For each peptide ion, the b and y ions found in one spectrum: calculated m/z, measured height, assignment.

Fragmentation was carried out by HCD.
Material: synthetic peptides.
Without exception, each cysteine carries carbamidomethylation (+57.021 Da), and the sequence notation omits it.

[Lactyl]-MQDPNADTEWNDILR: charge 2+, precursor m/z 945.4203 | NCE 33
175.119 35 y1+
288.203 15 y2+
401.287 23 y3+
516.314 11 y4+
630.357 20 y5+
722.347 29 y12++
816.436 32 y6+
945.479 21 y7+
1046.526 49 y8+
1161.553 54 y9+
1232.591 28 y10+
1346.634 14 y11+
1443.686 100 y12+
1558.713 10 y13+

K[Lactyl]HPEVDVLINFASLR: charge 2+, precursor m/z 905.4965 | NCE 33
175.119 21 y1+
288.203 5 y2+
338.182 100 b2+
564.278 2 b4+
707.383 4 y6+
736.909 2 y13++
805.438 2 y14++
820.468 5 y7+
877.441 4 b7+
933.552 7 y8+
990.525 11 b8+
1032.620 11 y9+
1147.647 9 y10+
1246.715 10 y11+
1375.758 4 y12+
1472.811 88 y13+

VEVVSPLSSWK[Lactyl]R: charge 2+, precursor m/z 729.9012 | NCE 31
175.119 35 y1+
229.118 100 b2+
328.187 48 b3+
375.235 6 y2+
427.255 6 b4+
473.261 4 y7++
514.287 3 b5+
516.777 2 y8++
561.314 3 y3+
648.346 11 y4+
680.367 2 y11++
735.378 8 y5+
811.456 1 b8+
848.462 4 y6+
945.515 28 y7+
1032.547 37 y8+
1131.616 14 y9+
1230.684 8 y10+